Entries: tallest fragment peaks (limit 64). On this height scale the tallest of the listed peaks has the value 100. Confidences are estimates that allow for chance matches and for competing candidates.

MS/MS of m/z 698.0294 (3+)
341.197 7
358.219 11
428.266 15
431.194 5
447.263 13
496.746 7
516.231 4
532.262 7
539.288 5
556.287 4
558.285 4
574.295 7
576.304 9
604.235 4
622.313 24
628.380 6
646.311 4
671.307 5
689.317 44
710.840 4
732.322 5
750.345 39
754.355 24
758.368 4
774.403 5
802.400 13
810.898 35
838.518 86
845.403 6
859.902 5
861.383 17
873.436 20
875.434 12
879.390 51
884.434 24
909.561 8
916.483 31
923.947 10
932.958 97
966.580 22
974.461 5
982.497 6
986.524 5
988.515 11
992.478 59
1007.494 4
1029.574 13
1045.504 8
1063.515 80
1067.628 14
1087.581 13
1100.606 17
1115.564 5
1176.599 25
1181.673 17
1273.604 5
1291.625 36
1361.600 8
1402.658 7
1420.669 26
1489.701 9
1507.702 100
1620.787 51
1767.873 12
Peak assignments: 431.194 y(7)-H2O²⁺ | 447.263 y(4) | 496.746 y(8)²⁺ | 532.262 y(9)²⁺ | 576.304 y(5) | 622.313 y(16)³⁺ | 646.311 y(11)²⁺ | 689.317 internal PFISED | 710.840 y(12)²⁺ | 750.345 y(6) | 754.355 y(13)²⁺ | 810.898 y(14)²⁺ | 861.383 y(7)-H2O | 875.434 y(15)-H2O²⁺ | 879.390 y(7) | 884.434 y(15)²⁺ | 916.483 b(8) | 923.947 y(16)-H2O²⁺ | 932.958 y(16)²⁺ | 974.461 y(8)-H2O | 982.497 y(17)²⁺ | 992.478 y(8) | 1029.574 b(9) | 1045.504 y(9)-H2O | 1063.515 y(9) | 1100.606 b(10) | 1176.599 y(10) | 1291.625 y(11) | 1402.658 y(12)-H2O | 1420.669 y(12) | 1489.701 y(13)-H2O | 1507.702 y(13) | 1620.787 y(14)
Peptide call: KVPFISEDIALEC[Propionamide]EGKDK
Match confidence: probable
Calculated monoisotopic mass: 2091.0558 Da
Matched intensity: 72%
Bond coverage: 14 of 17
Protein match: Photosystem I reaction center subunit N, chloroplastic (PSAN, P49107)
Location: 143-160
Species: Arabidopsis thaliana
Order taken from the database: G15-K18

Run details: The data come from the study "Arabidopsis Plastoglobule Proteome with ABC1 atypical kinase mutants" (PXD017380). The sample was sourced from Arabidopsis thaliana. Recorded for this sample: strain: Col-0; time: 2.5 weeks growth; medium: soil, 16 hour photoperiod. The digesting enzyme was trypsin. The spectra were recorded on Q Exactive.